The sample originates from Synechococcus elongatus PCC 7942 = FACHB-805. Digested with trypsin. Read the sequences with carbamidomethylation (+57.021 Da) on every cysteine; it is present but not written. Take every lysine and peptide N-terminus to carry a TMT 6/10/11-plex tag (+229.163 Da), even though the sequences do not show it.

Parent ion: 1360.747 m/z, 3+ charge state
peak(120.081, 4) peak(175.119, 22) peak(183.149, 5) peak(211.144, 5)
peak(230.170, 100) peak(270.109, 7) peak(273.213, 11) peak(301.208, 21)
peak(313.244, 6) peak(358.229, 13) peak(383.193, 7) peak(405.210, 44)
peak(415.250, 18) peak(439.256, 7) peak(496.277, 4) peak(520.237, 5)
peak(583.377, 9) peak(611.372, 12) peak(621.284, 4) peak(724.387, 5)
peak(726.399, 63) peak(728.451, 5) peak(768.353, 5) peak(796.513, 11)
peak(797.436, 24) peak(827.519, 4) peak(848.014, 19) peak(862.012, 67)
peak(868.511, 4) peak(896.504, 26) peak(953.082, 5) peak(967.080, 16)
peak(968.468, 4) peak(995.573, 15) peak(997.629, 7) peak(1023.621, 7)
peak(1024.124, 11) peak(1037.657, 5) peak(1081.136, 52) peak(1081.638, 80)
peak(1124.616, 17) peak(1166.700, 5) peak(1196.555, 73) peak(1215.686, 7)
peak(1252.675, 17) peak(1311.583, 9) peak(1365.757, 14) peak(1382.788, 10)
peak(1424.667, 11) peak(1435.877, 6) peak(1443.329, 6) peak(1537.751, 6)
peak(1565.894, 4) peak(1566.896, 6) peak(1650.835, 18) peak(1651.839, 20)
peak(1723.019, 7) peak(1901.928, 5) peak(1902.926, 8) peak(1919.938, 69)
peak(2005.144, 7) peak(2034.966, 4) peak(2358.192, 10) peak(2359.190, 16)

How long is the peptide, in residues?
The peptide has 35 residues.

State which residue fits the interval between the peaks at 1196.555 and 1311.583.
A difference of 115.028 is observed; it matches aspartate (D), residue mass 115.027.

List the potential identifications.
AGGPVDAVVEQLKPLLDPGDLIIDGGNSLFTDTER [0.90]

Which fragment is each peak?
cleaved tag = 230.170, b17 2+ iso1 = 1081.638, y11 = 1196.555, y18 = 1919.938, b13 2+ = 862.012, b6 = 726.399, b17 2+ = 1081.136, y3 = 405.210, b8 = 896.504, b7 = 797.436, y1 = 175.119, b1 = 301.208, y15 iso1 = 1651.839, y15 = 1650.835, b3 = 415.250, b10 = 1124.616, b11 = 1252.675, y22 iso1 = 2359.190, b15 2+ = 967.080, b9 = 995.573, b12 = 1365.757, b2 = 358.229, b5 = 611.372, a1 = 273.213, y13 = 1424.667, b16 2+ iso1 = 1024.124, y22 = 2358.192, y12 = 1311.583, a5 = 583.377, y18-H2O iso1 = 1902.926, int PVDA = 383.193, int PLLD = 439.256, b20 2+ = 1215.686, b13 = 1723.019, b16 2+ = 1023.621, int DPG = 270.109, y14 = 1537.751, y6 = 768.353, int PL = 211.144, y18-H2O = 1901.928, int PL-CO = 183.149, int EQLK = 728.451, y4 = 520.237, y19 = 2034.966, imm F = 120.081, a8 = 868.511, y5 = 621.284, y8 = 968.468, int PGDLI = 496.277

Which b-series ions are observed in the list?
b1, b2, b3, b5, b6, b7, b8, b9, b10, b11, b12, b13, b15, b16, b17 and b20.

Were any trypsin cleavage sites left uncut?
Zero.

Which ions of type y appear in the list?
y1, y3, y4, y5, y6, y8, y11, y12, y13, y14, y15, y18, y19 and y22.

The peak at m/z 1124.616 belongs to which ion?
The ion at m/z 1124.616 is b10, corresponding to the first 10 residues (AGGPVDAVVE), charge 1+.